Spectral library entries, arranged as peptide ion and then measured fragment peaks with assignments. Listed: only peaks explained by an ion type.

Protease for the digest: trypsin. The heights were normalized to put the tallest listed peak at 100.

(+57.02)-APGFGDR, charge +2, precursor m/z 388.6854
	101.0720;10 "a1+"
	155.0804;1 "PG internal"
	175.1174;6 "y1+"
	198.1206;4 "a2+"
	226.1166;3 "b2+"
	330.1397;2 "y3-NH3+"
	347.1662;8 "y3+"
	474.1943;2 "PGFGD internal"
	494.2340;12 "y4+"
	534.2321;1 "y5-NH3+"
	551.2541;59 "y5+"
	630.2948;1 "y6-H2O+"
	631.2819;2 "y6-NH3+"
	648.3070;100 "y6+"
	776.3648;52 "precursor+"
Match confidence: 85%

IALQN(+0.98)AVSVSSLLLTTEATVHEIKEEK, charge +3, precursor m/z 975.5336
	242.1503;37 "LQ internal"
	258.1455;6 "y2-H2O+"
	286.1393;6 "N(+0.98)AV internal"
	298.2128;23 "b3+"
	313.1869;14 "ALQ internal"
	357.1760;3 "LQN(+0.98) internal"
	387.1889;9 "y3-H2O+"
	405.1972;6 "y3+"
	426.2711;9 "b4+"
	533.2954;21 "y4+"
	612.3372;11 "b6+"
	646.3827;9 "y5+"
	711.3986;4 "b7+"
	775.4202;12 "y6+"
	912.4780;41 "y7+"
	1011.5501;13 "y8+"
	1112.5938;21 "y9+"
	1148.6251;4 "y21-NH3++"
	1183.6429;16 "y10+"
	1250.1720;48 "y23++"
	1312.6860;14 "y11+"
	1413.7218;23 "y12+"
	1514.7687;74 "y13+"
	1627.8634;22 "y14+"
	1740.9274;29 "y15+"
	1941.0497;7 "y17+"
	2028.0865;29 "y18+"
	2127.1511;32 "y19+"
	2197.1692;4 "y20-NH3+"
	2214.1897;100 "y20+"
	2313.2522;73 "y21+"
	2384.2881;22 "y22+"
	2481.2937;15 "y23-H2O+"
	2610.3513;41 "y24-NH3+"
	2627.3784;32 "y24+"
Match confidence: 98%